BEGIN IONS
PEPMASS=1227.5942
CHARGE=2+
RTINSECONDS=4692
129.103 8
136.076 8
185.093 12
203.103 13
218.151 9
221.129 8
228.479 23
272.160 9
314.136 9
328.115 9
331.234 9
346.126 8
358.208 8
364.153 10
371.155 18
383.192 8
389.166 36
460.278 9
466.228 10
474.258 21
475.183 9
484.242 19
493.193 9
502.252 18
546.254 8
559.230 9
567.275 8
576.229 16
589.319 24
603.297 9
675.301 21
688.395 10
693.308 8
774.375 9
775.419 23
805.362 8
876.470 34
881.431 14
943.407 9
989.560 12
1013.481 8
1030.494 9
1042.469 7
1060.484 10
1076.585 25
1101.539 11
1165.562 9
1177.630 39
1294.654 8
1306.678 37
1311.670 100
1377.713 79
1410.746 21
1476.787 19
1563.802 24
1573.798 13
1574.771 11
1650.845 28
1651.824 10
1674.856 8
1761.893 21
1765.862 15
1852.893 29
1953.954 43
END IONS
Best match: TFDETVSTYVPLAQQVEDFHK, probability 99%
Mods: none; Chemical formula: C111H164N26O37; Monoisotopic mass: 2453.1751 Da; Mass error: -0.5 ppm; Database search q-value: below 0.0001; Protein match: Targeting protein for Xklp2 (TPX2, Q9ULW0); Organism: Homo sapiens; Observed mass: 2453.174 Da
Fragment annotation:
675.30	y5
774.38	y6
1030.49	y8
1101.54	y9
1311.67	y11
1410.75	y12
1573.80	y13
1674.86	y14
1761.89	y15
881.43	y15++
364.15	b3
493.19	b4
693.31	b6
129.10	y1-H2O
1013.48	y8-NH3
1294.65	y11-NH3
475.18	b4-H2O
576.23	b5-H2O
221.13	a2
328.12	int DET-H2O
346.13	int DET
136.08	Imm-Y

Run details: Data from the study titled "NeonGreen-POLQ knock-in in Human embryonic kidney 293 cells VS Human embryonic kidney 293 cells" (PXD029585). Organism: Homo sapiens. Experimental condition: strain: HEK-293T; material: nuclear extract; extract: mNeonGreen-Trap immunoprecipitation. For digestion, trypsin was used. Measured on Orbitrap Exploris 480 (HCD).